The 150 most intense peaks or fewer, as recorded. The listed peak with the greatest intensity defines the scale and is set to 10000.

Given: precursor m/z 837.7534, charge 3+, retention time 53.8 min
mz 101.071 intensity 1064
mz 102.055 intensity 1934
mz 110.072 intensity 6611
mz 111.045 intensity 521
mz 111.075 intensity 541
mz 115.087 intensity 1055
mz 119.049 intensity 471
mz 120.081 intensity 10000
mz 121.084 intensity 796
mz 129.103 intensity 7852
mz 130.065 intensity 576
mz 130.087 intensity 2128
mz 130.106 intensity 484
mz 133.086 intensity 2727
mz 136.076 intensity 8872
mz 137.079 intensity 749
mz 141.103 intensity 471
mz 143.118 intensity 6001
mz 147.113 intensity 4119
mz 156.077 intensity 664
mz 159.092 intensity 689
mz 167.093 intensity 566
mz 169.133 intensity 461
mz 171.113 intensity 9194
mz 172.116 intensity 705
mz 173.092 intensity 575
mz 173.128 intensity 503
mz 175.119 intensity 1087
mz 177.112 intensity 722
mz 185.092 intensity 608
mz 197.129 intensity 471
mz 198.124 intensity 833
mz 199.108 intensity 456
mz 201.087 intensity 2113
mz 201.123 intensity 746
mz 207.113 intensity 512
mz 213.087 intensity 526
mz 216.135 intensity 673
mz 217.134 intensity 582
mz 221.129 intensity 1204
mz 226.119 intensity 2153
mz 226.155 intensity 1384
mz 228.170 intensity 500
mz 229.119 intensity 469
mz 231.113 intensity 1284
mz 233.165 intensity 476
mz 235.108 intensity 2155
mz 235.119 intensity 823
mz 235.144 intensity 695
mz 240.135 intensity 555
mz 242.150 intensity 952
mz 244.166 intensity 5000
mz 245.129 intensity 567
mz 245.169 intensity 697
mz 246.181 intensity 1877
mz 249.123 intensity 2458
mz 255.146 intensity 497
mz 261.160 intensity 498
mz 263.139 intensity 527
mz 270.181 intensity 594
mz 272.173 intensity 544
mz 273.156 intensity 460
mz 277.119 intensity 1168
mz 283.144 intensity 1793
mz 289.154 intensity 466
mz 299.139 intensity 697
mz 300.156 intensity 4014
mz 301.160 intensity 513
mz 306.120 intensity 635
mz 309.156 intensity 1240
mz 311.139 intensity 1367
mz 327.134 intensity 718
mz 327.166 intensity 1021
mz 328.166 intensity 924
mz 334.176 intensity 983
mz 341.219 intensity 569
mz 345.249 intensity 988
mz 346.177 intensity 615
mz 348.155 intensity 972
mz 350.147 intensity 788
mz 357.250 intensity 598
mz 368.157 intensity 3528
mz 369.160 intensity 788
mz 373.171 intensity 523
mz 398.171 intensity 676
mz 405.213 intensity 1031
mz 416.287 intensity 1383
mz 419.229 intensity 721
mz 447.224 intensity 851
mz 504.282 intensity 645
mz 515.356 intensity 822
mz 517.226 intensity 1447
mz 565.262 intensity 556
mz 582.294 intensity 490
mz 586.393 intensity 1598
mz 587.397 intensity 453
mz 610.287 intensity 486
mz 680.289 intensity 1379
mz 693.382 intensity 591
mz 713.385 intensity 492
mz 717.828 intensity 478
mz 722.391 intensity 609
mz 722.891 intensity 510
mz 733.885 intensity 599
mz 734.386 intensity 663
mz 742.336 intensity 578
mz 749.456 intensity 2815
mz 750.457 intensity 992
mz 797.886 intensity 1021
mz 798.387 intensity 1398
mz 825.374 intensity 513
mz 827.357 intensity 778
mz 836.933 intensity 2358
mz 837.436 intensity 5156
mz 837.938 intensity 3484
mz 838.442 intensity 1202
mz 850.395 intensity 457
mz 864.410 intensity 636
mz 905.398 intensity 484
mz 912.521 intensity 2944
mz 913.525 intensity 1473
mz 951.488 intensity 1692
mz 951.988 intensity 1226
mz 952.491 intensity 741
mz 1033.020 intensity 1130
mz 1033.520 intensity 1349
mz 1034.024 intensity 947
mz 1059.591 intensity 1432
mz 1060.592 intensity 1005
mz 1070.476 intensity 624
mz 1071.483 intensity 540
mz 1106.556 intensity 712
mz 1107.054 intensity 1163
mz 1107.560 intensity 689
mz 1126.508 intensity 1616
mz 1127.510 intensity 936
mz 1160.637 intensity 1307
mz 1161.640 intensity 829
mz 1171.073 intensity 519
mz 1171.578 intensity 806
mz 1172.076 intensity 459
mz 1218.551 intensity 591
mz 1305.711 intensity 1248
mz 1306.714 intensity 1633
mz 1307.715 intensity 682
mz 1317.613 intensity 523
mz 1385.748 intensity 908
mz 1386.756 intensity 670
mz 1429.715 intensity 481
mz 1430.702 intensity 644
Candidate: VAEFYGSKEDPQTFYYAVAVVK [99%]
Molecular formula: C119H171N25O35 | Calculated mass: 2510.2369 Da | Error: +0.6 ppm | Explained intensity: 64% | Source protein: Serotransferrin (TF, P02787) | Location: 100-121 | Measured neutral mass: 2510.238 Da | Order taken from the database: V1-A2, G6-D10, P11-Q12
Peak identities:
y1 147.113
y2 246.181
y3 345.249
y3++ 173.128
y4 416.287
y5 515.356
y6 586.393
y7 749.456
y8 912.521
y9 1059.591
y10 1160.637
y12 1385.748
y12++ 693.382
y17++ 951.488
y18++ 1033.020
y19++ 1106.556
y20++ 1171.073
b2 171.113
b3 300.156
b4 447.224
b5 610.287
b10 1126.508
y1-H2O 129.103
y1-NH3 130.087
y2-H2O 228.170
b13-H2O++ 717.828
a2 143.118
a4 419.229
a5 582.294
int AE-CO 173.092
int DP-CO 185.092
int PQ-CO 198.124
int AE 201.087
int YA-CO 207.113
int DP 213.087
int SK 216.135
int TF-CO 221.129
int PQ 226.119
int TF-H2O 231.113
int YA 235.108
int AVA 242.150
int TF 249.123
int GSK-H2O 255.146
int VAV 270.181
int GSK 273.156
int EF 277.119
int FY-CO 283.144
int YY-CO 299.139
int PQT-H2O 309.156
int FY 311.139
int YY 327.134
int PQT 327.166
int YAV 334.176
int AVAV 341.219
int AEF 348.155
int KED 373.171
int YYA 398.171
int YAVA 405.213
immonium Q 101.071
immonium E 102.055
immonium F 120.081
immonium Y 136.076
immonium F 13C 121.084
y1-H2O 13C 130.106
immonium Y 13C 137.079
b2 13C 172.116
b3 13C 301.160
y6 13C 587.397
y7 13C 750.457
y8 13C 913.525
y17++ 13C 951.988
y17++ 13C2 952.491
y18++ 13C 1033.520
y18++ 13C2 1034.024
y9 13C 1060.592
y19++ 13C 1107.054
y19++ 13C2 1107.560
b10 13C 1127.510
y10 13C 1161.640
y20++ 13C 1171.578
y20++ 13C2 1172.076
y12 13C 1386.756

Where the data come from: Sample organism: Homo sapiens. Trypsin digestion, strong anion exchange enrichment with 0.4/0.8/1.6 M NaCl elution, chondroitinase ABC partial depolymerization; LC-MS/MS with HCD on Q Exactive (some on Orbitrap Fusion); variable collision energy and sodium adducts. Conditions of this sample: material: plasma; extract: strong anion exchange eluate, 0.4 M NaCl, chondroitinase ABC; method: Q Exactive, HCD. MS2 fragmentation method: HCD.